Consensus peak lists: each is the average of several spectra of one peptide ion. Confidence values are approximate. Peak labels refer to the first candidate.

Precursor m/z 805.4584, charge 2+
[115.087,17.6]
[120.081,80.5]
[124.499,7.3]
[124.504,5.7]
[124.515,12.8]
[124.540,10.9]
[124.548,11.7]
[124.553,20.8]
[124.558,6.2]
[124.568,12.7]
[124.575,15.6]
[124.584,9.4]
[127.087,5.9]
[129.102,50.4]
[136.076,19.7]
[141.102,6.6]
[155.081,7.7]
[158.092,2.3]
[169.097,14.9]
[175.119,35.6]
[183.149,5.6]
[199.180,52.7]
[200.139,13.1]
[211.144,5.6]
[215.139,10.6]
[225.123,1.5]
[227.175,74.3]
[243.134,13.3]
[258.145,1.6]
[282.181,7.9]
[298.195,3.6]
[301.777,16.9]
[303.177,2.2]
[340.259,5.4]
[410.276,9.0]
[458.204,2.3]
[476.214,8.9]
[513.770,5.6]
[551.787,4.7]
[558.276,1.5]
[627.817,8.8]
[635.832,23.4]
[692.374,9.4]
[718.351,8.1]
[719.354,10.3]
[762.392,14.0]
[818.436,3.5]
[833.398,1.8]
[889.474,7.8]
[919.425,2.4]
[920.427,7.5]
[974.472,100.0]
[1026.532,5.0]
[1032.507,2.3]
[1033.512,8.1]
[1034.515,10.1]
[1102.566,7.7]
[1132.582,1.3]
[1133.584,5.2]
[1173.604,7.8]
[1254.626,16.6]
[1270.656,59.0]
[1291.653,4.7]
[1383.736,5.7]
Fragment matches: y8 = 974.472, b2 = 227.175, y11 = 1270.656, a2 = 199.180, y1 = 175.119, y11^2 = 635.832, int. PA = 169.097, y6 = 762.392, int. AK = 200.139, y12^2 = 692.374, int. LPAK = 410.276, int. LPA = 282.181, y10 = 1173.604, y9 = 1102.566, int. PA-CO = 141.102, y12 = 1383.736, int. LP = 211.144, int. LP-CO = 183.149, b3 = 340.259, y9^2 = 551.787, y1-NH3 = 158.092
Match: IILPAKPDLNC[+57.0215]VTR
How sure: 99%
PTMs: carbamidomethylation on C11; Calculated mass: 1608.9021 Da; Backbone bonds with an ion: 7 of 13; From protein: Putative ankyrin repeat protein YahD (yahD, P77736); Residues: 90-103

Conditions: Biological source: Escherichia coli. MS/MS fragmentation: HCD.